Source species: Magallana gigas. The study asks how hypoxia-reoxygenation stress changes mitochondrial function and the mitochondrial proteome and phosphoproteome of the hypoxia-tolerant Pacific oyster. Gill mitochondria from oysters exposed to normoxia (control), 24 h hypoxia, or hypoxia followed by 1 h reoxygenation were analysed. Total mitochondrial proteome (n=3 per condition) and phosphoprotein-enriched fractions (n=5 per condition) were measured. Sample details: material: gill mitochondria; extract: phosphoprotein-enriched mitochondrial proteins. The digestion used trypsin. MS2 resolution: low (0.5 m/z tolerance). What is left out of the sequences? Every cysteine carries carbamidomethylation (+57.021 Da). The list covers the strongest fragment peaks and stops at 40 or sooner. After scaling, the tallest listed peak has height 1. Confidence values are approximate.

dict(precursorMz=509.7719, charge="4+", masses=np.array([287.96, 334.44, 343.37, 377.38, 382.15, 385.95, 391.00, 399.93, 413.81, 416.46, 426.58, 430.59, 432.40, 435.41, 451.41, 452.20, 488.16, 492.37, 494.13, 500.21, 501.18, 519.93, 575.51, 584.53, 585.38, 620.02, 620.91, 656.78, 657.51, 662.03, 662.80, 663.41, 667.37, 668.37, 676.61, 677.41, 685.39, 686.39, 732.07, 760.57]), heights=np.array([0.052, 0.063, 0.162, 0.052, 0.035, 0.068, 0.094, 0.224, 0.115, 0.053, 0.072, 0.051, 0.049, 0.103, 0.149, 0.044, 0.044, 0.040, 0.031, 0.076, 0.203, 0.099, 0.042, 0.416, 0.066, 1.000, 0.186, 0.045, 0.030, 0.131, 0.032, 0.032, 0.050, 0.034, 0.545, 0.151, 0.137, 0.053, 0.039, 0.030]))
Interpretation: LRTEGQLAEFTVDKDSVK
Certainty: 90%
Close rivals: nothing close
PTMs: none | Monoisotopic mass: 2035.0586 Da | Precursor mass error: -0.0 ppm | Intensity explained: 63% | Bonds covered: 5 of 17 | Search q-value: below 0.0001 | Neutral mass: 2035.058 Da | Residues the ladder does not order: L1-E4, G5-Q6, F10-K18
Ions assigned: 343.37 b6(2+) or a3, 399.93 b7(2+), 413.81 y11(3+), 435.41 b8(2+), 451.41 y12(3+), 500.21 b4, 519.93 y9(2+), 584.53 y10(2+), 620.02 y11(2+), 676.61 y12(2+), 685.39 b6, 686.39 b6 M+1